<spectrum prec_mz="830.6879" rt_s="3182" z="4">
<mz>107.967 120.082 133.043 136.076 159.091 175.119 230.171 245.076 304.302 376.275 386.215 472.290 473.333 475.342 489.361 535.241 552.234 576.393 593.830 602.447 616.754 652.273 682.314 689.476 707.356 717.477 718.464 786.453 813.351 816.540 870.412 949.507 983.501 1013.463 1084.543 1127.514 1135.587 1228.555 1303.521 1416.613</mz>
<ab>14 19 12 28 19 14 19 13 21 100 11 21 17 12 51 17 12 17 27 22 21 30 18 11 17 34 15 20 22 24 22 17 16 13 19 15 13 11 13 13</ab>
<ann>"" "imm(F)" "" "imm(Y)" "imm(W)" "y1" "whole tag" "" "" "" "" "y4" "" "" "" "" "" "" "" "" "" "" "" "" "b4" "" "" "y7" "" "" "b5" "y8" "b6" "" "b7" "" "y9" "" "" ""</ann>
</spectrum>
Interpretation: (tmt)-NDTFYLTPEPVVAPNSPIWYSVQPISR
Confidence: probable, 90%
Other possibilities: none found
Formula: C152[13C]4H232N35[15N]O44; Monoisotopic mass: 3318.7128 Da; Mass error: +2.9 ppm; Matched intensity: 29%; Backbone bonds with an ion: 9 of 26; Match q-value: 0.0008; Protein: Glutamine-rich 1 (Qrich1, A0A8I6AW46); Location: 722-748; Taxon: Rattus norvegicus; Neutral mass: 3318.722 Da; Order taken from the database: N1-F4, P8-I18, S21-Q23, P24-S26

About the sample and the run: Sampled organism(s): Rattus norvegicus. Experimental condition: material: adenohypophysis; multiplexed conditions: negative control and GnRH (gonadorelin) treated. Protein digestion was performed with trypsin. Instrument: Q Exactive HF (fragmentation by HCD).